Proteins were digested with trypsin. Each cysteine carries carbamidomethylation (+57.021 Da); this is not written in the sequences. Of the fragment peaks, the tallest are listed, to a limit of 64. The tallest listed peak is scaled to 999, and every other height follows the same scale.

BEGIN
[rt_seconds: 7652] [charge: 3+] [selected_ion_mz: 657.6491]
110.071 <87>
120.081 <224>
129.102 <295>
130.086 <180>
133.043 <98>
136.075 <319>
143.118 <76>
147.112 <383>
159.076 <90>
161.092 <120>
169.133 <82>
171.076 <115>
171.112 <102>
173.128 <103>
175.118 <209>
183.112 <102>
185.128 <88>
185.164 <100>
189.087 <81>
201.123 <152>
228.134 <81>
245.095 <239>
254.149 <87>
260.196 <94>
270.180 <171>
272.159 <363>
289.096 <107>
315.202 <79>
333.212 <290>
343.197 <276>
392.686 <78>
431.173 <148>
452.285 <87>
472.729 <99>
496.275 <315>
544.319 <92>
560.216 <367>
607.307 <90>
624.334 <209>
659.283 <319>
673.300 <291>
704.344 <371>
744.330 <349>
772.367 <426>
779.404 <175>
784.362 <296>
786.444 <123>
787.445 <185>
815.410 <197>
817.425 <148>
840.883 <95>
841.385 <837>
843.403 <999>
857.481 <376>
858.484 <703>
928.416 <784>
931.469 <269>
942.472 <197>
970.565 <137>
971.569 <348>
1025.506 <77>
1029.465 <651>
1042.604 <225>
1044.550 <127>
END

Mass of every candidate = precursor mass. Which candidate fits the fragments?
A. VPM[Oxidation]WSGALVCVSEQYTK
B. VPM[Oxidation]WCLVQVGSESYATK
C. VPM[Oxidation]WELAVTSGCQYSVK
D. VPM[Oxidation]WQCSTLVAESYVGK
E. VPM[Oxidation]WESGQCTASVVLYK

Answer: C, VPM[Oxidation]WELAVTSGCQYSVK.

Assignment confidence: confident, 99%
Identified fragments: 129.102 is y_1-H2O+, 130.086 is y_1-NH3+, 133.043 is imm C(cam), 136.075 is imm Y, 143.118 is int(AV-CO), 147.112 is y_1+, 161.092 is int(TS-CO), 169.133 is a_2+, 171.076 is int(TS-H2O), 171.112 is int(AV), 173.128 is int(VT-CO), 183.112 is int(VT-H2O), 185.128 is int(LA), 189.087 is int(TS), 201.123 is int(VT), 245.095 is int(PM[Oxidation]), 254.149 is int(AVT-H2O), 272.159 is int(AVT), 289.096 is int(CQ), 315.202 is y_3-H2O+, 333.212 is y_3+, 392.686 is y_6++, 431.173 is int(PM[Oxidation]W), 496.275 is y_4+, 560.216 is int(PM[Oxidation]WE), 607.307 is y_5-NH3+, 624.334 is y_5+, 659.283 is b_5+, 673.300 is int(PM[Oxidation]WEL), 772.367 is b_6+, 779.404 is b_7-CH4SO+, 784.362 is y_6+, 815.410 is a_7+, 841.385 is y_7+, 843.403 is b_7+, 928.416 is y_8+, 942.472 is b_8+, 1025.506 is b_9-H2O+, 1029.465 is y_9+